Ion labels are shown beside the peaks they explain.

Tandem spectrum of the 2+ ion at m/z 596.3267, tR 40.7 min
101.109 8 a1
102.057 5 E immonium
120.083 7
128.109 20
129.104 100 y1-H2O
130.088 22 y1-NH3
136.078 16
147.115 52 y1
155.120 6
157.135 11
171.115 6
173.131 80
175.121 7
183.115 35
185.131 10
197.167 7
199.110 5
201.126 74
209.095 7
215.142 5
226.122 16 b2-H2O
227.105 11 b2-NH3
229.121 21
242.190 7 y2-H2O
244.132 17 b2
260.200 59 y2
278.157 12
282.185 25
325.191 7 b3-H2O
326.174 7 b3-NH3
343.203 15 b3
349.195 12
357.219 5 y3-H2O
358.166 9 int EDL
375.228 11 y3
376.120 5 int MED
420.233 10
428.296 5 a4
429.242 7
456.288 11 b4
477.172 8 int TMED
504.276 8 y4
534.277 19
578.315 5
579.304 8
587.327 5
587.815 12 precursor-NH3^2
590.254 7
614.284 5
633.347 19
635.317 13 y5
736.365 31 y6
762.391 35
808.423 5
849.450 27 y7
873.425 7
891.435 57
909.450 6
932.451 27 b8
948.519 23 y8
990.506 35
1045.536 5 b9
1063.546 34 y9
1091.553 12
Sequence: KDVLTMEDLK (confidence 99%)
Formula: C51H90N12O18S; Calculated monoisotopic mass: 1190.6217 Da; Error: +14.4 ppm; Share of listed intensity explained: 48%; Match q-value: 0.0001; Order not fixed by the main ion series: none
Probably co-isolated: VTVEEVNAAMK, charge 2, m/z 595.82; its peaks: b2 201.126 | y2 278.157 | y3 349.195 | y4 420.233 | b4 429.242 | y5 534.277 | y6 633.347 | y7 762.391 | y8 891.435 | y9 990.506 | y10 1091.553

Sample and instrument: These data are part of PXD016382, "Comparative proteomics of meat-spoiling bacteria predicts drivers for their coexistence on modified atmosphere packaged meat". The peptides come from proteins digested with trypsin. These are HCD spectra acquired on Q Exactive HF-X.